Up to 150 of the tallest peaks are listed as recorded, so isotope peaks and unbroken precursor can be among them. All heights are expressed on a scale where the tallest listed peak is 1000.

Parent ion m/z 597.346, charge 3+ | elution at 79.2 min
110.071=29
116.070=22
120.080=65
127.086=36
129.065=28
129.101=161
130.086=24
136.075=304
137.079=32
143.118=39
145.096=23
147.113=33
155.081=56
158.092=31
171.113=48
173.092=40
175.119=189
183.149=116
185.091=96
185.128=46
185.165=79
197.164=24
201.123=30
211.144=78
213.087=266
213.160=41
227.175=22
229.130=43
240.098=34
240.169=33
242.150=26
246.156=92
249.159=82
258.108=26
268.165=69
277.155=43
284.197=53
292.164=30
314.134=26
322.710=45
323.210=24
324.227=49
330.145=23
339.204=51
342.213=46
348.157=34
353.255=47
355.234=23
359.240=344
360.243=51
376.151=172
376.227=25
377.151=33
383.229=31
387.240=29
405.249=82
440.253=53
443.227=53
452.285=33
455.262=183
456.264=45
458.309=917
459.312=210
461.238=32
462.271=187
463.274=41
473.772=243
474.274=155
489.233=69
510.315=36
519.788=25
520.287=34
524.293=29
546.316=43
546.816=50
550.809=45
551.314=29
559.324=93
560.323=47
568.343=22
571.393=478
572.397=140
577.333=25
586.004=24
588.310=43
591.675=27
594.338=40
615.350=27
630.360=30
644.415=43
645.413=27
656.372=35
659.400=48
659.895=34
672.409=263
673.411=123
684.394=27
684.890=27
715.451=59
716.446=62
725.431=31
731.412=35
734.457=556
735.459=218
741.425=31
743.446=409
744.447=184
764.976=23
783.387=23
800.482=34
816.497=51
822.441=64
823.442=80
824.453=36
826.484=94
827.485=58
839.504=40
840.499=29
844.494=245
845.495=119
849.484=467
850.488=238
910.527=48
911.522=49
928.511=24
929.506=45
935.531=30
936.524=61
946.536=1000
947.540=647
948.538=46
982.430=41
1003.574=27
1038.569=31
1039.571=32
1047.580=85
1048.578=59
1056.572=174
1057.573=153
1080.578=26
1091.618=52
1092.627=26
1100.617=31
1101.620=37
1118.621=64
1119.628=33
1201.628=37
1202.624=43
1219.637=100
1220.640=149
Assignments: 175.119 y1 +R, 246.156 y2 +A, 359.240 y3 +I, 458.309 y4 +V, 571.393 y5 +I, 734.457 y6 +Y, 849.484 y7 +D, 946.536 y8 +P, 473.772 y8(2+), 1047.580 y9 +T, 524.293 y9(2+), 1118.621 y10 +A, 292.164 b2 +KY, 405.249 b3 +I, 462.271 b4 +G, 559.324 b5 +P, 672.409 b6 +I, 743.446 b7 +A, 844.494 b8 +T, 1056.572 b10 +PD, 1219.637 b11 +Y, 158.092 y1-NH3, 229.130 y2-NH3, 342.213 y3-NH3, 929.506 y8-NH3, 1100.617 y10-H2O, 550.809 y10-H2O(2+), 656.372 y12-NH3(2+), 684.394 y13-H2O(2+), 741.425 y14-NH3(2+), 387.240 b3-H2O, 725.431 b7-H2O, 826.484 b8-H2O, 1038.569 b10-H2O, 519.788 b10-H2O(2+), 1201.628 b11-H2O, 644.415 a6, 715.451 a7, 816.497 a8, 591.675 parent-NH3(3+), 127.086 GP-CO internal, 143.118 IG-CO internal, 145.096 AT-CO internal, 155.081 GP internal, 171.113 IG internal, 173.092 AT internal, 183.149 PI-CO internal, 185.091 PD-CO internal, 185.128 IA internal, 185.165 IV-CO internal, 211.144 PI internal, 213.087 PD internal, 213.160 IV internal, 249.159 YI-CO internal, 268.165 IGP internal, 277.155 YI internal, 284.197 VIA internal, 314.134 TPD internal, 339.204 GPIA internal, 376.151 PDY internal, 383.229 PIAT internal, 489.233 PDYI internal, 136.075 imm. Y, 137.079 imm. Y M+1, 360.243 y3 M+1, 377.151 PDY internal M+1, 459.312 y4 M+1, 463.274 b4 M+1, 474.274 y8(2+) M+1, 551.314 y10-H2O(2+) M+1, 560.323 b5 M+1, 572.397 y5 M+1, 645.413 a6 M+1, 673.411 b6 M+1, 684.890 y13-H2O(2+) M+1, 735.459 y6 M+1, 744.447 b7 M+1, 827.485 b8-H2O M+1, 845.495 b8 M+1, 850.488 y7 M+1, 947.540 y8 M+1, 948.538 y8 M+2, 1039.571 b10-H2O M+1, 1048.578 y9 M+1, 1057.573 b10 M+1, 1101.620 y10-H2O M+1, 1119.628 y10 M+1, 1202.624 b11-H2O M+1, 1220.640 b11 M+1
Ranked matches:
#1 KYIGPIATPDYIVIAR | almost certain, 99%
Modifications: none
Chemical formula: C85H136N20O22
Intensity explained: 82%
Source protein: Acetyl-coenzyme A synthetase (TGME49_266640, A0A125YT21)
Precursor neutral mass: 1789.016 Da

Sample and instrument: The analysed material came from Toxoplasma gondii ME49. Conditions of this sample: strain: ME49; extract: in-gel tryptic digest. Enzymatic digestion was performed using trypsin. The instrument used was Orbitrap Eclipse.